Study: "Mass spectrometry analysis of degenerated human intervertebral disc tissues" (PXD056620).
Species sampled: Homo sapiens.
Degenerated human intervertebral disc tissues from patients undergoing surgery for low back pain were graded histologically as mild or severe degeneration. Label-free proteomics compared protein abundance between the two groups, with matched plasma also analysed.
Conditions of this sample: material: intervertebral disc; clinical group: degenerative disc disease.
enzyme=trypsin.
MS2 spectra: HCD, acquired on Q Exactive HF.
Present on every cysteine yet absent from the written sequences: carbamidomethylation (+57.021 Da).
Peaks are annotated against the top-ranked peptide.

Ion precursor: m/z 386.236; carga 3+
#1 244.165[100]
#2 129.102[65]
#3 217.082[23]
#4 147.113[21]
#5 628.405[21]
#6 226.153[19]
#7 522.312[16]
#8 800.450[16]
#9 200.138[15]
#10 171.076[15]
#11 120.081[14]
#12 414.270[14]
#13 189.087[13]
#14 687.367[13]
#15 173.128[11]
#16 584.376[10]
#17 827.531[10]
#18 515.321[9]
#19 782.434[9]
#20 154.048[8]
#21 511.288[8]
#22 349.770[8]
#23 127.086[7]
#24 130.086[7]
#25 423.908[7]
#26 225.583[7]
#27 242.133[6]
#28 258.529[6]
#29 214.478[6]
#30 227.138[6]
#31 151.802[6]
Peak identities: 147.11 = y1 +K, 244.17 = y2 +P, 414.27 = y4 +GI, 515.32 = y5 +T, 628.41 = y6 +L, 827.53 = y8 +AK, 522.31 = y10++ +SE, 800.45 = b8, 129.10 = y1-H2O, 130.09 = y1-NH3, 226.15 = y2-H2O, 227.14 = y2-NH3, 511.29 = b5-H2O, 782.43 = b8-H2O, 173.13 = a2, 189.09 = int(SE-CO), 200.14 = int(AK), 217.08 = int(SE)
Proposed sequence: ISEAKLTGIPK (secure, 99%)
Chemical formula: C52H93N13O16; Theoretical neutral mass: 1155.6863 Da; Backbone bonds with an ion: 8 of 10; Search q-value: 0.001; From protein: Biglycan (BGN, P21810); Residues: 215-225; Protein's organism: Homo sapiens; Order taken from the database: S2-E3, A4-K5